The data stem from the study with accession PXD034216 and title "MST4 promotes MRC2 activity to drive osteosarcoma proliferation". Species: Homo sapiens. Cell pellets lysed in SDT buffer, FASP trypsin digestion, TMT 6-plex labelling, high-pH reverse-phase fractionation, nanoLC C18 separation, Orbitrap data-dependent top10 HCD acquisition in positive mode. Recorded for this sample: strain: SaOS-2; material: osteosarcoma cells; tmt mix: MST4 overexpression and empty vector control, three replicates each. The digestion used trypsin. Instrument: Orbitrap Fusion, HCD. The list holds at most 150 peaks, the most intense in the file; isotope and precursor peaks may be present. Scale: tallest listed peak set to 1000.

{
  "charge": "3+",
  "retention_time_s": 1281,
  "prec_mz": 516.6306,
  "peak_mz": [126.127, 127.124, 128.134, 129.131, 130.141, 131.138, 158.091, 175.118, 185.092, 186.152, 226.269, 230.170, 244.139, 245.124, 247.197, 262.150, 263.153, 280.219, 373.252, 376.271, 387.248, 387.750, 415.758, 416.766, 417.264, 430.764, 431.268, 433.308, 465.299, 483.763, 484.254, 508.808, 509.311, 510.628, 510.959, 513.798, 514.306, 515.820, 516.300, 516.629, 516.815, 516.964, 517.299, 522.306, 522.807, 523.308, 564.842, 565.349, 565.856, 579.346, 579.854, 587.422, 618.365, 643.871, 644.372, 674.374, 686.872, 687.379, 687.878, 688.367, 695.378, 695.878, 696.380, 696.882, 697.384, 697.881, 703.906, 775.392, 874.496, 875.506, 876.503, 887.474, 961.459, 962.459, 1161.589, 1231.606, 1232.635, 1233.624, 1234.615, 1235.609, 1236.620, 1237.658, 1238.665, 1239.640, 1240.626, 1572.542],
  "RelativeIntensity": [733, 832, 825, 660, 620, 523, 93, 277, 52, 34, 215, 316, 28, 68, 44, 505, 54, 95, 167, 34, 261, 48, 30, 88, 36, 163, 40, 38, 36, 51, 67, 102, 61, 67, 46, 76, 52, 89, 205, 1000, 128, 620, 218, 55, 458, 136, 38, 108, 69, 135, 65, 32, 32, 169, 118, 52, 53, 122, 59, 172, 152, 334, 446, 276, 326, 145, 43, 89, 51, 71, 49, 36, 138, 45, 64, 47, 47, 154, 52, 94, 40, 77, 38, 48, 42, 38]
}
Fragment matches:
- y1, 175.12
- y2, 262.15
- y6, 688.37
- y7, 775.39
- y9, 961.46
- b1, 587.42
- b3^2+, 387.25
- b4^2+, 430.76
- b6^2+, 522.81
- b7^2+, 579.35
- b8^2+, 643.87
- b9^2+, 687.38
- y1-NH3, 158.09
- y2-H2O, 244.14
- y2-NH3, 245.12
- b6-H2O^2+, 513.80
- prec-H2O^3+, 510.63
- prec^3+, 516.63
- internal-SP, 185.09
- tag ion, 230.17
- reporter ion, 126.13
- reporter ion, 127.12
- reporter ion, 128.13
- reporter ion, 129.13
- reporter ion, 130.14
- reporter ion, 131.14
- y2 13C, 263.15
- b3^2+ 13C, 387.75
- b4^2+ 13C, 431.27
- prec-H2O^3+ 13C, 510.96
- prec^3+ 13C, 516.96
- prec^3+ 13C2, 517.30
- b6^2+ 13C, 523.31
- b8^2+ 13C, 644.37
- b9^2+ 13C, 687.88
- y9 13C, 962.46
ID: [+229.1629]-K[+229.1629]GESPSLESR
Estimated confidence: 0.99
Other contenders: none in contention
Modifications: a TMT 6/10/11-plex tag on the N-terminus and a TMT 6/10/11-plex tag on K1 | Calculated monoisotopic mass: 1546.8721 Da | Precursor error: -1.4 ppm | Explained intensity: 68% | Protein match: Polyhomeotic-like protein 3 (PHC3, Q8NDX5) | Protein positions: 269-278 | Neutral mass: 1546.870 Da